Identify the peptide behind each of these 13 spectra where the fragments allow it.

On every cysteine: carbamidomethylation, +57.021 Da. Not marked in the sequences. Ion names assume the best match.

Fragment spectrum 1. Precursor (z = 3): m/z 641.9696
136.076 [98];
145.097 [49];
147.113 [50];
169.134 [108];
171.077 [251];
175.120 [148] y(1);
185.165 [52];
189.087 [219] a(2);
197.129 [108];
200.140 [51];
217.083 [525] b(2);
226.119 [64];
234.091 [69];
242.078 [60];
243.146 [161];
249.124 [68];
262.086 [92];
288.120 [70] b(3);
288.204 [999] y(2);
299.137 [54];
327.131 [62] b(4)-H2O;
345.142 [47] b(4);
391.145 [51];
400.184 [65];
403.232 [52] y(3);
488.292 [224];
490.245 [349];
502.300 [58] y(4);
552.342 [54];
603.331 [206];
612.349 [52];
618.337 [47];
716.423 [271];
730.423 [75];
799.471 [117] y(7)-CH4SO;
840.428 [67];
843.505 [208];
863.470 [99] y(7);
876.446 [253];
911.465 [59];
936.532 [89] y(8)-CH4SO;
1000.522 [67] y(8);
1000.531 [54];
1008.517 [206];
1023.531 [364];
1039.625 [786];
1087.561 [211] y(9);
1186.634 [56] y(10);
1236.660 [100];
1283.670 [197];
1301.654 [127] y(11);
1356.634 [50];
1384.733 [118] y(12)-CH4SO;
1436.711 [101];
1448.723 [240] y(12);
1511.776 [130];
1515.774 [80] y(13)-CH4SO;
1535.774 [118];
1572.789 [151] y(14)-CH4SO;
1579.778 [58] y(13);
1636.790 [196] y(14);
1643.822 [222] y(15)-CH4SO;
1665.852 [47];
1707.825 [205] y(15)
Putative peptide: TDAGMFDVSHM[Oxidation]TIVDLR (high, 99%)

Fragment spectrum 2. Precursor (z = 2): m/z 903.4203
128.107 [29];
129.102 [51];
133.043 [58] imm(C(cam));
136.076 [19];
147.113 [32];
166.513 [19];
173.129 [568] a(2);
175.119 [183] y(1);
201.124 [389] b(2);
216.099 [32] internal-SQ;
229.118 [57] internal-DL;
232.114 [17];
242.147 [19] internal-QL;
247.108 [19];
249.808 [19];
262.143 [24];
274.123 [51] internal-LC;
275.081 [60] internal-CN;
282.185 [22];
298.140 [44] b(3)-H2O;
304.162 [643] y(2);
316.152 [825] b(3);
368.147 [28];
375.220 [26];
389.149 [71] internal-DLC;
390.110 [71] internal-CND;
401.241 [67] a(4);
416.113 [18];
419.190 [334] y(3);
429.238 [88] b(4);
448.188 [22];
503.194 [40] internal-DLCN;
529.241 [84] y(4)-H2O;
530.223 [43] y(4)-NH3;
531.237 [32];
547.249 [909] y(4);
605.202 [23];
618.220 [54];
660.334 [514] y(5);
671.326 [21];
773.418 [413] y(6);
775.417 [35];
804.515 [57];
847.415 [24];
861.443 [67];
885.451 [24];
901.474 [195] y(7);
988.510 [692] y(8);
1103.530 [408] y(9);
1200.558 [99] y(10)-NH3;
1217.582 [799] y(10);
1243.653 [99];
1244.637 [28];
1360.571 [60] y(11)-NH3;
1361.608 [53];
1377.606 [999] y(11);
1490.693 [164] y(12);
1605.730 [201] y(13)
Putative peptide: TVDLCNDSQLIQDER (high, 99%)

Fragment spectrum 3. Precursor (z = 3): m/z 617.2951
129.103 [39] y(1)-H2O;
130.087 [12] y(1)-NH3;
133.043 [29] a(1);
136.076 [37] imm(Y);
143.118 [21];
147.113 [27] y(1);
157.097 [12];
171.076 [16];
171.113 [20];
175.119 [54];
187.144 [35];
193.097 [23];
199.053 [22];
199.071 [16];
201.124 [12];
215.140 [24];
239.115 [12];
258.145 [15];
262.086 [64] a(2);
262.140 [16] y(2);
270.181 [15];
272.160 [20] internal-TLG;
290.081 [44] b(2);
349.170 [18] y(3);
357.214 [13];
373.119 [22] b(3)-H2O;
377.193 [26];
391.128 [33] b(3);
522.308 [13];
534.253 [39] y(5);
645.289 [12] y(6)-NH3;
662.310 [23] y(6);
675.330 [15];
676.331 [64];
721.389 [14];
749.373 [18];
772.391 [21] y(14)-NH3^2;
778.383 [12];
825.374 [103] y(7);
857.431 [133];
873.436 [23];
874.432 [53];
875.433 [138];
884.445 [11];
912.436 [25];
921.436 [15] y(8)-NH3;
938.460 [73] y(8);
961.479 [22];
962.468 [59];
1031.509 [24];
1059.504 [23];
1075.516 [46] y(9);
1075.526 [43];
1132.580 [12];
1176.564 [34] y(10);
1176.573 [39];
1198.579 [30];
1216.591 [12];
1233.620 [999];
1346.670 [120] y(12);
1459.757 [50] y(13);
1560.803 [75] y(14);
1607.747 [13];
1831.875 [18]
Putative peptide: CETLGITHLYQGQSDK (high, 99%)

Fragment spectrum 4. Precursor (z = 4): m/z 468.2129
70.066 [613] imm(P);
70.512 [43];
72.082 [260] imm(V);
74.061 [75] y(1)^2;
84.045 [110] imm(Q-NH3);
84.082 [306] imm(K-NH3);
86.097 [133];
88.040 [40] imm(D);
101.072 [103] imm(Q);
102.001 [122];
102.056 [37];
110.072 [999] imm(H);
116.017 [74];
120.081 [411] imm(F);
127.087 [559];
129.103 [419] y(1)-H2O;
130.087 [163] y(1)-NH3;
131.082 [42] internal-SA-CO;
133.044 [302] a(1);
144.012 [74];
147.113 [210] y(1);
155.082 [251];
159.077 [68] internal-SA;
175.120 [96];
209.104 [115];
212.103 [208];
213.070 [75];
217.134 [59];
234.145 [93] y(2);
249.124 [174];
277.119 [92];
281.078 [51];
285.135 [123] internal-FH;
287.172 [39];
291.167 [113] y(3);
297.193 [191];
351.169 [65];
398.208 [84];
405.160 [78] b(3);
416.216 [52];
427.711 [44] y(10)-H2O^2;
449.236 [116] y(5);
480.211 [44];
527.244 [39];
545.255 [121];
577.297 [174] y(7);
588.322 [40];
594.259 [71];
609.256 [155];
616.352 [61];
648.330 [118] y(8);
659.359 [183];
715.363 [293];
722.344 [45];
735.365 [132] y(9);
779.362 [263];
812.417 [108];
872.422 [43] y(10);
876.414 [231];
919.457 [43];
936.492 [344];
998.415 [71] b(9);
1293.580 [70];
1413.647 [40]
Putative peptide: CPFHQGGVDHSAGAGTGSK (high, 99%)

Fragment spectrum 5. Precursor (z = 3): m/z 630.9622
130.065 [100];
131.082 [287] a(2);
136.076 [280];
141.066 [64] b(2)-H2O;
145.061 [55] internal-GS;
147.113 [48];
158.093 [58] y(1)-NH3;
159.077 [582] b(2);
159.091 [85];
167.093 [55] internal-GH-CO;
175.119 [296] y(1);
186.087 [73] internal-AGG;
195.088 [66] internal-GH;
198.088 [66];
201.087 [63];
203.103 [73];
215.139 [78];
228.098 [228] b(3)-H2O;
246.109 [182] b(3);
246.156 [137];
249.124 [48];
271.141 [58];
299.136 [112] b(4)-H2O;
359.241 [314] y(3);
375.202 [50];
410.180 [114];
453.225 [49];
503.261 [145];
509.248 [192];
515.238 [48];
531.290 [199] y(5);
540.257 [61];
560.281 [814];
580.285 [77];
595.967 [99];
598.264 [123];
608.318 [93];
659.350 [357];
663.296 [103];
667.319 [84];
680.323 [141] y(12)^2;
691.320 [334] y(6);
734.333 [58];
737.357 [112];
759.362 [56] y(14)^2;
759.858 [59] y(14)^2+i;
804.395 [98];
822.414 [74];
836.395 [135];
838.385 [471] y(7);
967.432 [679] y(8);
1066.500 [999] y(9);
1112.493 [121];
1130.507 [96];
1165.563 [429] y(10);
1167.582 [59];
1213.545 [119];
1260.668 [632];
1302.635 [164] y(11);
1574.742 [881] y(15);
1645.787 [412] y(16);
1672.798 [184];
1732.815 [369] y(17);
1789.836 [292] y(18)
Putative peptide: TGSAGGTGHVVEFCGDAIR (high, 99%)

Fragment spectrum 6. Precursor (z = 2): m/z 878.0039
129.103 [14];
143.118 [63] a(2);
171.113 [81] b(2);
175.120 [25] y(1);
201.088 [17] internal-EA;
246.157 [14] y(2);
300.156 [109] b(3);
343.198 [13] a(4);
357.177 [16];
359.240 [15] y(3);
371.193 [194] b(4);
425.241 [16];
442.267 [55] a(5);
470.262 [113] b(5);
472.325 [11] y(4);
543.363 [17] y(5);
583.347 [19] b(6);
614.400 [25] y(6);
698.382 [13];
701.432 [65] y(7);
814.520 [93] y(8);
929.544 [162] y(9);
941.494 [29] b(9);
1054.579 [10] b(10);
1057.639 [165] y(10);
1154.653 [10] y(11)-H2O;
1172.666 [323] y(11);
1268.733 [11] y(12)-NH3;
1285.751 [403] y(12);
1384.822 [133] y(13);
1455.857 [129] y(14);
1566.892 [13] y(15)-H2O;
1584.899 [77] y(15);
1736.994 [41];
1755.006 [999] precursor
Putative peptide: GIEAVIDKDLSAALLAR (high, 99%)

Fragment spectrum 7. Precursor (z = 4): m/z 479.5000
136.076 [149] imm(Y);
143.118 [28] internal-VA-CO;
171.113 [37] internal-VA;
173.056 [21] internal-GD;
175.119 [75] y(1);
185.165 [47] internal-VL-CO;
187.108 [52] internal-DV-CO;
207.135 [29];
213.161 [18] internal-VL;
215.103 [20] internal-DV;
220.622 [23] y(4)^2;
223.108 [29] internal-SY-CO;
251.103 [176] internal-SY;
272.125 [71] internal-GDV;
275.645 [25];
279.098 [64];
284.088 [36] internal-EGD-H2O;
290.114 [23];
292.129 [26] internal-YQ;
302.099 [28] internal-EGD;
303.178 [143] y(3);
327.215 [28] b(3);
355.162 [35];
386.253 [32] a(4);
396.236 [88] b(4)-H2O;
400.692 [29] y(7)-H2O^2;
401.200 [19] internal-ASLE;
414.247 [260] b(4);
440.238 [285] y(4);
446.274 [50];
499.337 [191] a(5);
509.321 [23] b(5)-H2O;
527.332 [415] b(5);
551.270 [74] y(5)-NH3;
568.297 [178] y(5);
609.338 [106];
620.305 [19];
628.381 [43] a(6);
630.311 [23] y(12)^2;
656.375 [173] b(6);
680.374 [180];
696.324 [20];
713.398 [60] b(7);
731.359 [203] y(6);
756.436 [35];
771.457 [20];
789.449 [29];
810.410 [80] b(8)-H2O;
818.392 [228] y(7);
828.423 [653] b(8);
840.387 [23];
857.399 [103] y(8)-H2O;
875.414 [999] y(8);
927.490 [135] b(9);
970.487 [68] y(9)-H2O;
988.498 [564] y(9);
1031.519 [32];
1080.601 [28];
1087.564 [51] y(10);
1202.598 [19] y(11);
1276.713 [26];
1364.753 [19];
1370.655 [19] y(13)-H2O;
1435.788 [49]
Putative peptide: RVASLEGDVLGSYQHGAR (high, 99%)

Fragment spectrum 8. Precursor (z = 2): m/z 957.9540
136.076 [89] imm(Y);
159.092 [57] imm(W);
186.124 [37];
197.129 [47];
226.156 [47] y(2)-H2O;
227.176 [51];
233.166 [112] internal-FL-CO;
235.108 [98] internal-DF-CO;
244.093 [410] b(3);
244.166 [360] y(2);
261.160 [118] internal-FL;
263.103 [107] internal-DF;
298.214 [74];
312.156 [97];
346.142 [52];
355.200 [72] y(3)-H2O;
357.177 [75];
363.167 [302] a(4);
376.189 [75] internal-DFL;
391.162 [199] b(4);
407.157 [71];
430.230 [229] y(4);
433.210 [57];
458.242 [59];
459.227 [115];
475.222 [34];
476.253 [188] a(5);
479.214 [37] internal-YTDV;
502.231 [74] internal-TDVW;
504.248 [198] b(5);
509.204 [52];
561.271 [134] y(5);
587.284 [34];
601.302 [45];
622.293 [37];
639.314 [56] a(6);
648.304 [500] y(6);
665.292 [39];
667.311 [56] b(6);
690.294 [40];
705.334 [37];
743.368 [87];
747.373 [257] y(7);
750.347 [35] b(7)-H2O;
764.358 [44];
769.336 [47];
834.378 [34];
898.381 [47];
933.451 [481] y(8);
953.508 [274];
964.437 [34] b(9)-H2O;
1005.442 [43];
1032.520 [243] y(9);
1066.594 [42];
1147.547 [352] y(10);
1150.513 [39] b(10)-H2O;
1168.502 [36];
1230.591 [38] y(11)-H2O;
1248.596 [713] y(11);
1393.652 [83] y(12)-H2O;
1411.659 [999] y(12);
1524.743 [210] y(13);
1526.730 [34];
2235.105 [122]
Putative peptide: GADFLYTDVWVSMGEPK (high, 99%)

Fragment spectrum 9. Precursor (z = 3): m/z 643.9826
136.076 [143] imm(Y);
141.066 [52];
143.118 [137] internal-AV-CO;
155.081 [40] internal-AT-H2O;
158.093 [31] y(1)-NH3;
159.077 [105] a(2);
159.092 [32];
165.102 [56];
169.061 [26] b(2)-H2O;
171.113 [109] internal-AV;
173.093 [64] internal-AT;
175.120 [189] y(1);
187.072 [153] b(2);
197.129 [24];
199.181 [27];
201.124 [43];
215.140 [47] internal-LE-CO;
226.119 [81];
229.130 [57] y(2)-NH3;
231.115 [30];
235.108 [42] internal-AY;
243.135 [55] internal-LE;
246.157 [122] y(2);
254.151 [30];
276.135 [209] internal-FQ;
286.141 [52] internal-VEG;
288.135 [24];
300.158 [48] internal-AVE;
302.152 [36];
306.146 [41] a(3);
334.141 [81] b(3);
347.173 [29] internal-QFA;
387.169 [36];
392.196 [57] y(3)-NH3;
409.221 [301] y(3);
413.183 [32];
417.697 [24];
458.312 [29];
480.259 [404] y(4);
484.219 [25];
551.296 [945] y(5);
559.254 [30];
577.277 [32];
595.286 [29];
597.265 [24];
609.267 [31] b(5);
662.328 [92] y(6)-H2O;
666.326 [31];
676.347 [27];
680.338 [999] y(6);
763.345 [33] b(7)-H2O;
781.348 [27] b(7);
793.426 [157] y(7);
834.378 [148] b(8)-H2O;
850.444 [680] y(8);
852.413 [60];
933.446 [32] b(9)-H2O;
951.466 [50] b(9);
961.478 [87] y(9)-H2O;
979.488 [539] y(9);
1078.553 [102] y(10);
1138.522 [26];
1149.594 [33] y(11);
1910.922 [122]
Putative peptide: GEFQFATAVEGLEAAYAR (high, 99%)

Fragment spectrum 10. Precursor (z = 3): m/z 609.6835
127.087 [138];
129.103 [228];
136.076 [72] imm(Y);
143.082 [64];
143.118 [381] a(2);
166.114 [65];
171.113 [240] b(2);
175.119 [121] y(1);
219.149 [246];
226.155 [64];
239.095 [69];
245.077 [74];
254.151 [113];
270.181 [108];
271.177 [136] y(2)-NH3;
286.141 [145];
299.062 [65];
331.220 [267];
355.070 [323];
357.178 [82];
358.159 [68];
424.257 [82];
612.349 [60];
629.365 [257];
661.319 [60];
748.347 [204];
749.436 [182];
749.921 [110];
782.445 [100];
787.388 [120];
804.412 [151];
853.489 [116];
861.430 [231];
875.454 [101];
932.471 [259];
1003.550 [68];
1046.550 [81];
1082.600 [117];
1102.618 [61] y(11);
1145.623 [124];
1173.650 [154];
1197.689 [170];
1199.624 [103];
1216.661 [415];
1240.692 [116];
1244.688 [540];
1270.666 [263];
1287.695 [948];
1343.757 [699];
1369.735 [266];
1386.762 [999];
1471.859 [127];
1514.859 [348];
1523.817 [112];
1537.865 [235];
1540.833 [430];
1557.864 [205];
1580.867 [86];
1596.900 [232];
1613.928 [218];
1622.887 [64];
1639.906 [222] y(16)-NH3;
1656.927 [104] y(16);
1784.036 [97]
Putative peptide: LGNGRVKAINAGYGAPIR (low, 60%)

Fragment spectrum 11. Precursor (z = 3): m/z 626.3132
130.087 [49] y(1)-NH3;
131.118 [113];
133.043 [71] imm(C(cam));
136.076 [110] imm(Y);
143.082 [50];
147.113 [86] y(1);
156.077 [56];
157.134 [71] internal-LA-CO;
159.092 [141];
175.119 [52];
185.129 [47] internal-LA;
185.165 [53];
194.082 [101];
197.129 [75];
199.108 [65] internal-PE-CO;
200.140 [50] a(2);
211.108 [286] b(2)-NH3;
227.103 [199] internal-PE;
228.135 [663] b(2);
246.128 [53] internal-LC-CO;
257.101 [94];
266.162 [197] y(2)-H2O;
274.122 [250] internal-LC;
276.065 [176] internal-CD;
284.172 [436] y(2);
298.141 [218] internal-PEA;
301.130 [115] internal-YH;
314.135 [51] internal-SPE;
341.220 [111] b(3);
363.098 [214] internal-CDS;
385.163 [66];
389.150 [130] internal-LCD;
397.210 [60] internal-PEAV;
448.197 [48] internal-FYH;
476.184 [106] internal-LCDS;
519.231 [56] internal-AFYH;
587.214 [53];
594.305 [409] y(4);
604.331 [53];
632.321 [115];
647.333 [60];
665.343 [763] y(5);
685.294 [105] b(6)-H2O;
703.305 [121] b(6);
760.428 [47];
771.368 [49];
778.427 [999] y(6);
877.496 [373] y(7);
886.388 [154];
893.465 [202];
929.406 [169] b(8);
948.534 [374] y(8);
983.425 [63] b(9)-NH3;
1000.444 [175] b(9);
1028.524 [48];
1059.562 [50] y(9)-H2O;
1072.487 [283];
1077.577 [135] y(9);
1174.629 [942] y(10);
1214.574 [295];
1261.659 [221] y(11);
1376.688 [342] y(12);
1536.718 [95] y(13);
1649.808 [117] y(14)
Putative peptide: VQLCDSPEAVLAFYHK (high, 99%)

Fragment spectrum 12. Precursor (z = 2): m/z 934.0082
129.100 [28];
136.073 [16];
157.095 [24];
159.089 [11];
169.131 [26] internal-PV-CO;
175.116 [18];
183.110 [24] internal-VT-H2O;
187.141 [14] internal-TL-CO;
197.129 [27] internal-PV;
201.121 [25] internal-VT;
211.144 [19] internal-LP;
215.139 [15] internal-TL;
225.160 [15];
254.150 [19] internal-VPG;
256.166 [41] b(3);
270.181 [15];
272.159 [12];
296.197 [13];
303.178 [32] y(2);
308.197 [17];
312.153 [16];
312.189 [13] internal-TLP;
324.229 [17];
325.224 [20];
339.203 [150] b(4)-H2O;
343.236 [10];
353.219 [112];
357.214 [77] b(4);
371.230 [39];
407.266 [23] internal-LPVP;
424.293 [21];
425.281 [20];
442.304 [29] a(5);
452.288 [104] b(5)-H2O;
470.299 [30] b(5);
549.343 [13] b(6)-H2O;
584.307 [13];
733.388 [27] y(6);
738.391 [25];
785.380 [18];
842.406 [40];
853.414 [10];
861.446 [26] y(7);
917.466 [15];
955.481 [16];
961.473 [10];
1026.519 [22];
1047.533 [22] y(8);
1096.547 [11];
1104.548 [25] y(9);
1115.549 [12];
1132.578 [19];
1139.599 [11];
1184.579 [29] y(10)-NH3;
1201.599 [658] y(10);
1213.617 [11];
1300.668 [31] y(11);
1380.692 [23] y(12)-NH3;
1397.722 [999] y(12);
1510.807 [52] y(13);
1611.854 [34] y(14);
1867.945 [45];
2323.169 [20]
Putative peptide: GVVTLPVPGWQSTLEQR (high, 99%)

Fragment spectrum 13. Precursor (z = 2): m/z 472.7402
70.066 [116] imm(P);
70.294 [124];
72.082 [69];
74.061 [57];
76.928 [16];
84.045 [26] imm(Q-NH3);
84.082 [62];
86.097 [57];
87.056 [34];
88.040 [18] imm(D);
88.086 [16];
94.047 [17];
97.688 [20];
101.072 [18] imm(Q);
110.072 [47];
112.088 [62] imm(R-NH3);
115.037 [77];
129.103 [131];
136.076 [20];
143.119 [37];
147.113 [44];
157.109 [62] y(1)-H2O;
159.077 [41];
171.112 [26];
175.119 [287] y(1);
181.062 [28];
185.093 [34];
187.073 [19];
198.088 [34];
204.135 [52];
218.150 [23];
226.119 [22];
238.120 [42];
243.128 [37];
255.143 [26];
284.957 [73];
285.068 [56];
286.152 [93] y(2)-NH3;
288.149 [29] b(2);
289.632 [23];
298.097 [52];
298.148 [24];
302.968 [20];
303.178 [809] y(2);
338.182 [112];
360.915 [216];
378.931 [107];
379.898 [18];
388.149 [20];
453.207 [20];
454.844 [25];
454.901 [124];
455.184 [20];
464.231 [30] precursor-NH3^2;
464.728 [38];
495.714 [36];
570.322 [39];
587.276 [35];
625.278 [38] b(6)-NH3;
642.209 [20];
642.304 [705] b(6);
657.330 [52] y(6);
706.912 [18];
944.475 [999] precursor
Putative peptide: RMPAADQR (fairly high, 90%)

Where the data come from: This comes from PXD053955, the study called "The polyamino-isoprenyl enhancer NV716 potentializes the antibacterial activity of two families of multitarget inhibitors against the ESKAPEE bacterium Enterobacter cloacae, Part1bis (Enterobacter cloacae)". Sample from Enterobacter cloacae. Digested with trypsin. The peptides were measured on Q Exactive Plus. These are deconvoluted peaks, so an ion of higher charge, the precursor included, can appear at its 1+ m/z.